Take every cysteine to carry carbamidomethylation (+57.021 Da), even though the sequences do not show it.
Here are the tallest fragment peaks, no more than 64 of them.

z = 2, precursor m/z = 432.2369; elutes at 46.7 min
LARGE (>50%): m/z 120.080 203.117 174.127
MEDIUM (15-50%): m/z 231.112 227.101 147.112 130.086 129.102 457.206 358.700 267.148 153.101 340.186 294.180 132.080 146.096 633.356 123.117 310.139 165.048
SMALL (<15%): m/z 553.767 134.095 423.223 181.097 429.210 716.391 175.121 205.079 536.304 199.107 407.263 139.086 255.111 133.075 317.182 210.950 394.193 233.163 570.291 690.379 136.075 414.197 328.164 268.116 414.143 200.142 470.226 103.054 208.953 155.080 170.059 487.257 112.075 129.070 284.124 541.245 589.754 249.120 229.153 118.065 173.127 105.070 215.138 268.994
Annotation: 147.11 y1+ +K; 294.18 y2+ +F; 407.26 y3+ +L; 536.30 y4+ +E; 633.36 y5+ +P; 317.18 y5++; 690.38 y6+ +G; 231.11 b2+ +(+26.02)-FG; 328.16 b3+ +P; 457.21 b4+ +E; 570.29 b5+ +L; 129.10 y1-H2O+; 130.09 y1-NH3+; 146.10 a1+; 203.12 a2+; 429.21 a4+; 155.08 int. GP; 199.11 int. PE-CO; 227.10 int. PE; 284.12 int. GPE; 340.19 int. PEL; 120.08 immonium F
Leading candidate: (+26.02)-FGPELFK (prob. 0.85)
Modifications: an acetaldehyde adduct on the N-terminus
Theoretical neutral mass: 862.4589 Da
Intensity explained: 57%
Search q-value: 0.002
Observed mass: 862.459 Da

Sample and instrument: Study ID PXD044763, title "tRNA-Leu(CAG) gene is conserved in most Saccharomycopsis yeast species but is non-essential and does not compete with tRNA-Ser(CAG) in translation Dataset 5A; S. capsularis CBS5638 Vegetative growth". The sample was taken from Saccharomycopsis capsularis. Sample details: strain: CBS5638; material: cells; time: 3 days (vegetative growth); medium: YPD agar. For digestion, trypsin was used. Fragment spectra were generated by HCD and measured on Q Exactive.